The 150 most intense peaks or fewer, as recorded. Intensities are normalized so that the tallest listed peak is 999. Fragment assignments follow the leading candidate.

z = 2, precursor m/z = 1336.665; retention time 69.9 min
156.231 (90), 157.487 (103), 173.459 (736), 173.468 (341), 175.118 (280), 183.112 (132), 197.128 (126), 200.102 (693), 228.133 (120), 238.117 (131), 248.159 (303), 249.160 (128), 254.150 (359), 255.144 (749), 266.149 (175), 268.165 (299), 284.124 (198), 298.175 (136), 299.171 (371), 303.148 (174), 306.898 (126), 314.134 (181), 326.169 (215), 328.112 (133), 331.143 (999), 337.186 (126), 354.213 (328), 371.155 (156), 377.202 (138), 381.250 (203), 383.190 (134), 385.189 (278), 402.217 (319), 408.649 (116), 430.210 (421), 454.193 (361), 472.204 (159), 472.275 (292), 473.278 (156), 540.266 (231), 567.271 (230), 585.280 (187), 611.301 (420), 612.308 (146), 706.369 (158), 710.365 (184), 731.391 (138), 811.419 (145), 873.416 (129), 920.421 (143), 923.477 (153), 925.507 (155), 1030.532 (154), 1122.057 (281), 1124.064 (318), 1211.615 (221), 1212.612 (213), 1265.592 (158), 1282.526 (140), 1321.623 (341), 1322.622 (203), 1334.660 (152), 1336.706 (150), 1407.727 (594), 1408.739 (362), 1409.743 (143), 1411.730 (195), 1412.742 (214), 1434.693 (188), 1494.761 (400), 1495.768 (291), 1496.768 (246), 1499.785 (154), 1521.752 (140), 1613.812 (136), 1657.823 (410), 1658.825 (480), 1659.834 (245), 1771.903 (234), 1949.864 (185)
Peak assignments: y_2 248.159, y_3 377.202, y_4 540.266, y_5 611.301, y_6 710.365, y_7 811.419, y_11 1211.615, y_13 1407.727, y_14 1494.761, y_15 1657.823, b_3 200.102, b_4 331.143, b_5 430.210, a_4 303.148, a_5 402.217, int PVT 298.175, int PSE 314.134, int PSEG 371.155, int PSEGT 472.204, y_2 isotope 249.160, y_5 isotope 612.308, y_11 isotope 1212.612, y_13 isotope 1408.739, y_13 2nd isotope 1409.743, y_14 isotope 1495.768, y_14 2nd isotope 1496.768, y_15 isotope 1658.825, y_15 2nd isotope 1659.834
Assignment: GAAMVPSEGTIYSPVTGEITVAYETK picked at isotope +1 (confidence 99%)
PTMs: none
Monoisotopic mass: 2670.3098 Da
Share of listed intensity explained: 43%
Backbone bonds with an ion: 13 of 25
Order taken from the database: G1-A3, P6-I11, P14-V15, T16-I19, T25-K26

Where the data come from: Digestion: trypsin. Mass spectrometer Orbitrap Fusion, fragmentation HCD.